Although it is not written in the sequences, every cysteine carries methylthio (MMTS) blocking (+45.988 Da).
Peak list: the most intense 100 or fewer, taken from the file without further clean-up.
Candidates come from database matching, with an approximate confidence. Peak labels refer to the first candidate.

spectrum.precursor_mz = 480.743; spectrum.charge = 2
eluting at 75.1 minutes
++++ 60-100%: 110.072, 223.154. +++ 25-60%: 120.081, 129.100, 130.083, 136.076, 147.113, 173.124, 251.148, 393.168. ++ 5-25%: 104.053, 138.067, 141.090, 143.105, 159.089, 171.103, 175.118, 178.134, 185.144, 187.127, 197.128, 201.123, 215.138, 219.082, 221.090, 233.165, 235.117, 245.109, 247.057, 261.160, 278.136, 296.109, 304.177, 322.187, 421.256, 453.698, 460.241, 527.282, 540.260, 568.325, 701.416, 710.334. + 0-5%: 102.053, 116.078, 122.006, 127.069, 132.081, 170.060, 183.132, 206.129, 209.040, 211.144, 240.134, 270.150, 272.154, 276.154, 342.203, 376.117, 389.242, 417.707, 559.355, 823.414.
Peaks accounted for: 147.113 (y1) | 296.109 (y2) | 393.168 (y3) | 710.334 (y6) | 823.414 (y7) | 251.148 (b2) | 322.187 (b3) | 421.256 (b4) | 568.325 (b5) | 304.177 (b3-18) | 223.154 (a2) | 247.057 (internal PC) | 110.072 (imm(H)) | 120.081 (imm(F))
Sequence: HIAVFPCK
Probability correct: 99%
Modified residues: only the fixed ones | Intensity explained: 49% | Precursor neutral mass: 959.471 Da | Residues whose order the peaks leave open: none

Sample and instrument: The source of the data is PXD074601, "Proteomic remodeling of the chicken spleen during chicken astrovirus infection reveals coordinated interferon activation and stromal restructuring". The sample originates from Gallus gallus. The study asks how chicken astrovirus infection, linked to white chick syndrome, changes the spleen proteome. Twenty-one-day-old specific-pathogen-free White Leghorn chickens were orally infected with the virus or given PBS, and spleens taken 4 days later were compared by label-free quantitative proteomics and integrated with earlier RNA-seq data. Experimental condition: strain: specific-pathogen-free White Leghorn; material: spleen; time: 4 days post-infection. Proteins were cut into peptides with trypsin. Instrument of acquisition: Q Exactive.